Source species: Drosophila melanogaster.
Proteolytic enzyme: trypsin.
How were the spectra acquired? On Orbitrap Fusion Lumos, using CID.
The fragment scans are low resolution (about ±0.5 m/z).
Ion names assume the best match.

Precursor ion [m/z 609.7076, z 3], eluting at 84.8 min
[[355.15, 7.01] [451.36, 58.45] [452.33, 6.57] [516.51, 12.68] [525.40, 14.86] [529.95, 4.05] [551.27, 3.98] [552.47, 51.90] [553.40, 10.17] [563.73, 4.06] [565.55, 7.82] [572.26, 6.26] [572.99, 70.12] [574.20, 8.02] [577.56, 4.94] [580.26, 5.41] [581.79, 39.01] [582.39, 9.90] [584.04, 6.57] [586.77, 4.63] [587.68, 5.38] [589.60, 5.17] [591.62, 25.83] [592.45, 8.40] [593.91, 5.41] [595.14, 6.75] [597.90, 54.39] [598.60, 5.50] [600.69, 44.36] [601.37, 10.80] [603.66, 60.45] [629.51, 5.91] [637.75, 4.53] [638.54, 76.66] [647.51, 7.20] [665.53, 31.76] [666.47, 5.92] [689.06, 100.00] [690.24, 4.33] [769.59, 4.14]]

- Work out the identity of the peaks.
  689.06 b10++ | 638.54 b9++ | 572.99 b8-H2O++ | 451.36 y1 | 552.47 y2 | 581.79 b8++ | 665.53 y3 | 525.40 b7++ | 516.51 b7-H2O++ | 553.40 y2 iso1 | 647.51 y3-H2O | 452.33 y1 iso1 | 666.47 y3 iso1

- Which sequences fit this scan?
  - (+304.21)-DLSTVQTLLTK(+304.21), 0.99

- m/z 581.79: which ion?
  m/z 581.79 is identified as b8++, representing the first 8 residues (DLSTVQTL), charge 2+.

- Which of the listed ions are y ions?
  y1, y2 and y3.

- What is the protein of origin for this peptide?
  Spectrin alpha chain (alpha-Spec, P13395), residues 1955 to 1965.

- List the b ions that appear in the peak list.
  b7, b8, b9 and b10.